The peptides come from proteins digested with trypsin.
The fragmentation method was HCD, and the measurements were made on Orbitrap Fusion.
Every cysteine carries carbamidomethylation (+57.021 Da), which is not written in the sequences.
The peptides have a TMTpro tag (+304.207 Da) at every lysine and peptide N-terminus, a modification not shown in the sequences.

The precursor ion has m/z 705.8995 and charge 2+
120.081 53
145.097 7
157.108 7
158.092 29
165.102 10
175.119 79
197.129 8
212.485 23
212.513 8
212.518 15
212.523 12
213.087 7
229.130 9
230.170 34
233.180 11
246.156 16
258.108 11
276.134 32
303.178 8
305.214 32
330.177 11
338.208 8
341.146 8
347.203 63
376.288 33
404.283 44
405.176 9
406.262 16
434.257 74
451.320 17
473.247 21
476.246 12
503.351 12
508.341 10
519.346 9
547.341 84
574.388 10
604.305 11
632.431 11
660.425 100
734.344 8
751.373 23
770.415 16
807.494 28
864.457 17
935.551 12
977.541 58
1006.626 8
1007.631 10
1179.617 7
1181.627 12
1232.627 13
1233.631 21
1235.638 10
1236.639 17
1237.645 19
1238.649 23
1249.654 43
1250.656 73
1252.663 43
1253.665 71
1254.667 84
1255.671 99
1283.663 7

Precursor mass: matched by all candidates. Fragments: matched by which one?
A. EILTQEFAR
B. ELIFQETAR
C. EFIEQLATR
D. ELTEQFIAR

Select B (ELIFQETAR). The b and y ions that match come to 8 for A, 13 for B, 4 for C and 6 for D.

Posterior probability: 0.99
Peak assignments:
ion	m/z
y1	175.119
y2	246.156
y3	347.203
y4	476.246
y5	604.305
y6	751.373
y7	864.457
y8	977.541
b1	434.257
b2	547.341
b3	660.425
b4	807.494
b5	935.551
y1-18	157.108
y1-17	158.092
y2-17	229.130
y3-17	330.177
y6-17	734.344
a1	406.262
a2	519.346
a3	632.431
internal QE	258.108
internal FQ	276.134
internal FQE	405.176
immonium F	120.081
intact tag	305.214